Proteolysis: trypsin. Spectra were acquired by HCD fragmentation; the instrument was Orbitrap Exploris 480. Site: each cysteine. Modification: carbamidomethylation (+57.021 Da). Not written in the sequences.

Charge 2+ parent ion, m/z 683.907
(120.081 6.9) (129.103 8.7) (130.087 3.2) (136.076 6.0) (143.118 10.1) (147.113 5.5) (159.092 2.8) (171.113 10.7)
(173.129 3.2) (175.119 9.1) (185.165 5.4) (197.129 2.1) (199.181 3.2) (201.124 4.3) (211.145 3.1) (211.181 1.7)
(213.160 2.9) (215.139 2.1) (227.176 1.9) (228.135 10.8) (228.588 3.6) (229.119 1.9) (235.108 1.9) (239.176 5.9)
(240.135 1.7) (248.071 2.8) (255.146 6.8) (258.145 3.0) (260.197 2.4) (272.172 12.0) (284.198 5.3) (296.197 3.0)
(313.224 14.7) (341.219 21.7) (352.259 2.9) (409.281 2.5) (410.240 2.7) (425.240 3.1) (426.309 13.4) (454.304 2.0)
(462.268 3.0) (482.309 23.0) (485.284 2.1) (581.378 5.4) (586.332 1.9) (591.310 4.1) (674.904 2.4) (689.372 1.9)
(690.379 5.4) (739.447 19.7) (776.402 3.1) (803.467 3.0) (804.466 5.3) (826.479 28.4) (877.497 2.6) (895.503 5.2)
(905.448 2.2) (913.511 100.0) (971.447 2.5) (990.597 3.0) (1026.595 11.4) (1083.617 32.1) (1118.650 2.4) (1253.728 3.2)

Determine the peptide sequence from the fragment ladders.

Taking the precursor at m/z 683.907 with its charge of 2+, we get a neutral mass of 1365.799 Da.

y-ion ladder, read starting at the C-terminus, from H2O plus a proton (19.018):
y1 175.119: +156.101 = R
y2 272.172: +97.053 = P
y4 482.309: +210.137 = a gap consistent with L/I + P
y5 581.378: +99.069 = V
y7 739.447: +158.069 = a gap consistent with A + S, or G + T
y8 826.479: +87.032 = S
y9 913.511: +87.032 = S
y10 1026.595: +113.084 = L/I
y11 1083.617: +57.022 = G
y13 1253.728: +170.111 = a gap consistent with A + V, or G + L/I
The gap from the last y ion to the whole peptide (MH+) is 113.08, which corresponds to L/I

Beginning at a proton (1.007), read the b ions from the N-terminus:
b2 171.113: +170.106 = a gap consistent with A + V, or G + L/I
b3 284.198: +113.085 = L/I
b4 341.219: +57.021 = G
b5 454.304: +113.085 = L/I

Joining the ladders at b 171.113 and y 1253.728: 57.03 = G

Partial sequence: LGLGLSS{158.069}V{210.137}PR. Each L may be isoleucine.

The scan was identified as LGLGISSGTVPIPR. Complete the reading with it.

158.069 = GT (calculated 158.069)
210.137 = PI (calculated 210.137)
Total: 1365.798 Da calculated, 1365.799 Da from the precursor.

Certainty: firm, 99%
Peak labels: y9 at 913.51, y11 at 1083.62, y8 at 826.48, y4 at 482.31, b4 at 341.22, y7 at 739.45, a4 at 313.22, a5 at 426.31, y2 at 272.17, y10 at 1026.60, internal GLG at 228.14, b2 at 171.11, a2 at 143.12, y1 at 175.12, y2-NH3 at 255.15, y5 at 581.38, b3 at 284.20, y9-H2O at 895.50, internal IS at 201.12, y13 at 1253.73, internal IS-CO at 173.13, internal PI at 211.15, internal GIS at 258.15, parent-H2O 2+ at 674.90, internal VP at 197.13, b5 at 454.30, internal GIS-H2O at 240.14